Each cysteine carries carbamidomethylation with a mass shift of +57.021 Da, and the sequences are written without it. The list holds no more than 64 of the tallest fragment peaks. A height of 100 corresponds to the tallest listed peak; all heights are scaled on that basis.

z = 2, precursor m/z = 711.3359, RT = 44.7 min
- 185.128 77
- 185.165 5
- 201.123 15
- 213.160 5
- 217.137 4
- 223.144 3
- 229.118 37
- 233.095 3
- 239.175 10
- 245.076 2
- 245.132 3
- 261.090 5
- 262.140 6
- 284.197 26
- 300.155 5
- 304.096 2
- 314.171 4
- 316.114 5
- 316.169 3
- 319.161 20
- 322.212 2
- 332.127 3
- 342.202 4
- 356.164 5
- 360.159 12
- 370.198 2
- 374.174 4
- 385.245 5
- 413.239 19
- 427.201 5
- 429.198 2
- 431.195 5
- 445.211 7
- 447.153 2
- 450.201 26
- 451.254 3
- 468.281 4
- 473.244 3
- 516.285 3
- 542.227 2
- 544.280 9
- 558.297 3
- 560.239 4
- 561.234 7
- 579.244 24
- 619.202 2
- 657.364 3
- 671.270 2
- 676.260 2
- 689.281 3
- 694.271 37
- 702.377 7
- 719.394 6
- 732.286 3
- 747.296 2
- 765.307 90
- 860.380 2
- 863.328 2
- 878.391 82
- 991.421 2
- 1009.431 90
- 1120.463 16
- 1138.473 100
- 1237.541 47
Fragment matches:
262.140 y2 +DK
319.161 y3 +G
450.201 y4 +M
579.244 y5 +E
694.271 y6 +D
765.307 y7 +A
878.391 y8 +L
1009.431 y9 +M
1138.473 y10 +E
1237.541 y11 +V
185.128 b2 +AL
284.197 b3 +V
413.239 b4 +E
544.280 b5 +M
657.364 b6 +L
561.234 y5-H2O
676.260 y6-H2O
747.296 y7-H2O
860.380 y8-H2O
991.421 y9-H2O
1120.463 y10-H2O
385.245 a4
516.285 a5
185.165 LV-CO internal
201.123 VE-CO internal
213.160 LV internal
217.137 ML-CO internal
229.118 VE internal
233.095 EM-CO internal
245.076 DE internal
245.132 ML internal
261.090 EM internal
300.155 LAD internal
304.096 MGD internal
316.114 ADE internal
316.169 MLA internal
342.202 LVE internal
356.164 EML-H2O internal
360.159 VEM internal
374.174 EML internal
429.198 LADE internal
431.195 MLAD internal
445.211 EMLA internal
447.153 ADEM internal
473.244 LVEM internal
Sequence: ALVEMLADEMGDK
Chance of being right: 0.99
Lower-ranked matches: none
Chemical formula: C59H100N14O22S2
Calculated mass: 1420.6578 Da
Precursor mass error: -0.4 ppm
Matched intensity: 92%
Cleavages seen: 10 of 12
Species: Chaetomium thermophilum
Precursor neutral mass: 1420.657 Da
Residues the ladder does not order: A1-L2, D12-K13

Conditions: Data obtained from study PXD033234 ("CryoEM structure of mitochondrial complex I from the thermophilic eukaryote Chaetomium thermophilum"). The sample derives from Thermochaetoides thermophila. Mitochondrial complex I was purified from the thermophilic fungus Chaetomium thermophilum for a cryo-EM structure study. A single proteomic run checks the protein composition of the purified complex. Sample details: material: purified mitochondrial complex I. Proteins were proteolysed with trypsin. Instrument: Orbitrap Fusion Lumos; fragmentation: HCD.